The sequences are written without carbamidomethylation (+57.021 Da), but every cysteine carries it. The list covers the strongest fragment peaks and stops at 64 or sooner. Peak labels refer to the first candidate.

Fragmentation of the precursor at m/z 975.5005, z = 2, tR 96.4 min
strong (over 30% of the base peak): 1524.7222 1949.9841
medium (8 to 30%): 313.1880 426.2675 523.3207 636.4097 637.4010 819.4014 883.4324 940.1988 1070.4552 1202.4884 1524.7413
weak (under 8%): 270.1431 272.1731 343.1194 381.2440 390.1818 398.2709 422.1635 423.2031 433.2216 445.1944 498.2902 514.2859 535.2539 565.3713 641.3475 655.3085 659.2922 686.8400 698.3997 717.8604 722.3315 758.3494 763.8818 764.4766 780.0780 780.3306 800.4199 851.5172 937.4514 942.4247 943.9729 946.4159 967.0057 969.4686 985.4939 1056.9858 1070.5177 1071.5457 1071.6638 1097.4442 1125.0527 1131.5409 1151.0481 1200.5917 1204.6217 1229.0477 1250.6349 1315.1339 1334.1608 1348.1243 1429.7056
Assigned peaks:
- 422.1635: y3
- 535.2539: y4
- 1070.4552: y8
- 1524.7222: y12
- 819.4014: y13++
- 883.4324: y15++
- 313.1880: b4
- 426.2675: b5
- 523.3207: b6
- 636.4097: b7
- 398.2709: a5
- 1949.9841: p
Peptide candidates:
1. AIGALPLLMGEYWIDCK (0.98)
Precursor mass error: +3.8 ppm | Explained intensity: 48% | Cleavages seen: 8 of 16 | Precursor neutral mass: 1948.986 Da | Residues the ladder does not order: A1-I2, G3-A4, L8-M9, G10-W13, D15-K17

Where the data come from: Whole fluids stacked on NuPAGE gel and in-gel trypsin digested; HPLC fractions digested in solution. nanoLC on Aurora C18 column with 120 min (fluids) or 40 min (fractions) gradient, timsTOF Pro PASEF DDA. Proteins were digested with trypsin. The measurements were made on timsTOF Pro.